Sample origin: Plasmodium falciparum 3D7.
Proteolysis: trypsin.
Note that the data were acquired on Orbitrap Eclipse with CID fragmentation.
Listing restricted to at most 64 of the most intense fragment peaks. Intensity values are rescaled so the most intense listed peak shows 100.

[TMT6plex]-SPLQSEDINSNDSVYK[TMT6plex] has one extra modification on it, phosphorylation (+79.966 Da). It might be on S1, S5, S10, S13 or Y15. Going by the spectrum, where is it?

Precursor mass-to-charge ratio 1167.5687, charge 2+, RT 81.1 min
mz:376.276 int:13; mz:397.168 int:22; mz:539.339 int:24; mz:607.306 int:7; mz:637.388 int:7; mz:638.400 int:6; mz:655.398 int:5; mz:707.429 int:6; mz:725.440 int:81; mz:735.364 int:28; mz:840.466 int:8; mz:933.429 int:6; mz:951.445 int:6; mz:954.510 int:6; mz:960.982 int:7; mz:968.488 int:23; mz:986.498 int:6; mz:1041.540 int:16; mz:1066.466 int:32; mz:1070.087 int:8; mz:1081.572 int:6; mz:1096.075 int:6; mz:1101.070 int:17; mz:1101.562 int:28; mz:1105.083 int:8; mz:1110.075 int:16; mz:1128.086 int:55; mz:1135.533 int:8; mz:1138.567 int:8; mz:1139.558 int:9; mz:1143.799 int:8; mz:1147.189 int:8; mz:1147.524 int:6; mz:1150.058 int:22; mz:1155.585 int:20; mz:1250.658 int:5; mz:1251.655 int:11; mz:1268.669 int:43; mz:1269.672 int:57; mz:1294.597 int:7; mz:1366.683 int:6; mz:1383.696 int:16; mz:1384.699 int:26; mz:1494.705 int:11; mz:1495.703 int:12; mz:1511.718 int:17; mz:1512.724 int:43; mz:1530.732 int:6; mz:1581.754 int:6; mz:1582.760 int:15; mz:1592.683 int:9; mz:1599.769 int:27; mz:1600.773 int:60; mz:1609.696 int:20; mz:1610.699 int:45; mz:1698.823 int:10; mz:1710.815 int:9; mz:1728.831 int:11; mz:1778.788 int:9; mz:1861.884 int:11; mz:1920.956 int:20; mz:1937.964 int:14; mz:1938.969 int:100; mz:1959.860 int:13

Result: site S1, [TMT6plex]-S[Phospho]PLQSEDINSNDSVYK[TMT6plex]. Looking at b1 at 397.168, b4 at 735.364 and y12 at 1599.769, the match is with S1, not with S5. b4 at 735.364, b7 at 1066.466 and y9 at 1268.669 will fit S1 but will not fit S10. A fit to y4 at 725.440, b7 at 1066.466 and y9 at 1268.669 is obtained with S1 and not with S13.

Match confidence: confident, 99%
Peak annotations:
  376.276 y1
  539.339 y2
  725.440 y4
  840.466 y5
  954.510 y6
  1041.540 y7
  1155.585 y8
  1268.669 y9
  1383.696 y10
  1599.769 y12
  1937.964 y15
  397.168 b1
  607.306 b3
  735.364 b4
  951.445 b6
  1066.466 b7
  1609.696 b12
  707.429 y4-H2O
  1138.567 y8-NH3
  1250.658 y9-H2O
  1495.703 y11-NH3
  1581.754 y12-H2O
  1710.815 y13-NH3
  637.388 b4-H3PO4
  933.429 b6-H2O
  968.488 b7-H3PO4
  1081.572 b8-H3PO4
  1511.718 b12-H3PO4
  1269.672 y9 13C
  1384.699 y10 13C